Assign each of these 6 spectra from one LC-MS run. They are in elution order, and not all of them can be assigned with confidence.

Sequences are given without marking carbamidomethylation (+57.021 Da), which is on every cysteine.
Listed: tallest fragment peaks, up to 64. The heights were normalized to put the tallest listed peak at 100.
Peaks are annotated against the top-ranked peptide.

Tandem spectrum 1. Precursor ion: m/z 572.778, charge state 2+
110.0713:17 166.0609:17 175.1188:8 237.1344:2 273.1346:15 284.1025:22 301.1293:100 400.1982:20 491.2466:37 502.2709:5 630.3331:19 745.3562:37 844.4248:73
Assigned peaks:
m/z 110.07: Imm-H
m/z 175.12: y1
m/z 237.13: internal-HV
m/z 273.13: a2
m/z 301.13: b2
m/z 400.20: b3
m/z 491.25: y9 2+
m/z 502.27: y5
m/z 630.33: y6
m/z 745.36: y7
m/z 844.42: y8
Candidate peptides:
1. YHVDQGQAAR	0.99
Modified residues: none; Calculated mass: 1143.5421 Da; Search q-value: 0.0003; Protein: Exopolyphosphatase (ppx, Q88CG5); Order taken from the database: G6-A9

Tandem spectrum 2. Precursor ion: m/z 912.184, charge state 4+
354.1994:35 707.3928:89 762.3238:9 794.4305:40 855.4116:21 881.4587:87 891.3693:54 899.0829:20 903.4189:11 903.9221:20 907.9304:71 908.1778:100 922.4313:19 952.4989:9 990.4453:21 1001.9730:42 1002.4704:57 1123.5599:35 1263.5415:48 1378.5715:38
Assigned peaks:
m/z 354.20: y6 2+
m/z 707.39: y6
m/z 794.43: y7
m/z 881.46: y8
m/z 907.93: prec-NH3 4+
m/z 908.18: prec-NH3 4+ iso1
m/z 922.43: b28 3+
m/z 952.50: y9
m/z 990.45: b12-NH3
m/z 1001.97: y19 2+
m/z 1002.47: y19 2+ iso1
m/z 1123.56: y11
Candidate peptides:
1. LDGGKGHNGGGGVDFFKPHETTNAEGNASSPHNLAR	0.60

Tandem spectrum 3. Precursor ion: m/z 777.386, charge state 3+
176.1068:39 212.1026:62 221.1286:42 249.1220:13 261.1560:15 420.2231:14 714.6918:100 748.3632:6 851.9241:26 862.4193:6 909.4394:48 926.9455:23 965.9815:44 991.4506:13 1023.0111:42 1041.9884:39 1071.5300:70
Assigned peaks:
m/z 212.10: internal-PN
m/z 420.22: y3
m/z 714.69: y19 3+
m/z 851.92: y15 2+
m/z 909.44: y16 2+
m/z 965.98: y17 2+
m/z 1023.01: y18 2+
m/z 1071.53: b9
Candidate peptides:
1. STPNLDTWRPADAVESAVSWK	0.90
Modified residues: none; Calculated mass: 2329.1339 Da; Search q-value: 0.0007; Protein: Transketolase (tktA, Q88D62); Order taken from the database: S1-T2, T7-R9, P10-V18, S19-K21

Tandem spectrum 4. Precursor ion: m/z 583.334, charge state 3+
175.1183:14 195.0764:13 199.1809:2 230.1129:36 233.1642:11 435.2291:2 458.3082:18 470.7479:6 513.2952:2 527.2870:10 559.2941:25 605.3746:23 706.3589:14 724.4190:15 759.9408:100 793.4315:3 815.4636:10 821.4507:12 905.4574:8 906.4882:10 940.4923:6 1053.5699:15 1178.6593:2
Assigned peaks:
m/z 175.12: y1
m/z 230.11: b2
m/z 458.31: y4
m/z 605.37: y5
m/z 724.42: y12 2+
m/z 759.94: y13 2+
m/z 815.46: y14-NH3 2+
m/z 821.45: y7
m/z 1178.66: y10
Candidate peptides:
1. TQALRPIFSEFGLIR	0.99
Modified residues: none; Calculated mass: 1746.9781 Da; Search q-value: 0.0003; Protein: Adenylosuccinate lyase (purB, Q88FR7); Order taken from the database: T1-Q2, L4-R5, P6-F8, S9-E10, G12-I14

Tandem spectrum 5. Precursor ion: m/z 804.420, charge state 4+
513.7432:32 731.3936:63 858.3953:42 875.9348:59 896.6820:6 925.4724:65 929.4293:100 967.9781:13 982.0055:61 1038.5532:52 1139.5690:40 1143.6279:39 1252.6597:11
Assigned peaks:
m/z 513.74: b10 2+
m/z 731.39: y7
m/z 858.40: b8
m/z 875.93: y15 2+
m/z 925.47: y16 2+
m/z 929.43: b9
m/z 982.01: y17 2+
m/z 1038.55: y18 2+
m/z 1139.57: b11
m/z 1143.63: y20 2+
m/z 1252.66: b12
Candidate peptides:
1. KGETVNNDAPILLVYEEAHKYVPTSDLAK	0.90
Modified residues: none; Calculated mass: 3213.6558 Da; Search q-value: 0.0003; Protein: Helicase HerA central domain-containing protein (PP_4448, Q88EL4); Order taken from the database: K1-D8, Y15-V22, P23-K29

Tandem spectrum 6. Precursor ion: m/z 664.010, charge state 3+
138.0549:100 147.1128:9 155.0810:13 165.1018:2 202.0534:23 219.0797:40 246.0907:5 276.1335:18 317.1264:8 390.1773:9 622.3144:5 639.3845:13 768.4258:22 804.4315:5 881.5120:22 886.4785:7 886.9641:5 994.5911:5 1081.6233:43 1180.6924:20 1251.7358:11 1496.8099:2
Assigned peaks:
m/z 147.11: y1
m/z 155.08: b2-CH4SO
m/z 219.08: b2
m/z 246.09: internal-NM
m/z 276.13: internal-FQ
m/z 317.13: internal-NMA
m/z 390.18: internal-FQN
m/z 639.38: y5
m/z 768.43: y6
m/z 804.43: y14-NH3 2+
m/z 881.51: y7
m/z 886.48: y15 2+
m/z 994.59: y8
m/z 1081.62: y9
m/z 1180.69: y10
m/z 1251.74: y11
m/z 1496.81: y13
Candidate peptides:
1. AM[Oxidation]FQNMAVSLIEHELIK	0.99
Modified residues: oxidation on M2; Calculated mass: 1989.0064 Da; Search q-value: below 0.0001; Protein: Large ribosomal subunit protein bL17 (rplQ, Q88QL0); Order taken from the database: A1-M2, F3-Q4, N5-M6, H13-I16

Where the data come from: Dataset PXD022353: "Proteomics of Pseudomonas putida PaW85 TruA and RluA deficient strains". The sample was obtained from Pseudomonas putida KT2440. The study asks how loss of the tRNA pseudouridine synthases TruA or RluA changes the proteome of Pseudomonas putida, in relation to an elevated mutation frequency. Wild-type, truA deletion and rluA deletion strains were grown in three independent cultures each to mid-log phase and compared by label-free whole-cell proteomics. Sample conditions: strain: PaW85 (KT2440 isogenic); material: whole cells; genotype: wild type; medium: M9 glucose + casamino acids; time: mid-log phase. Proteins were digested with trypsin. The data come from LTQ Orbitrap XL.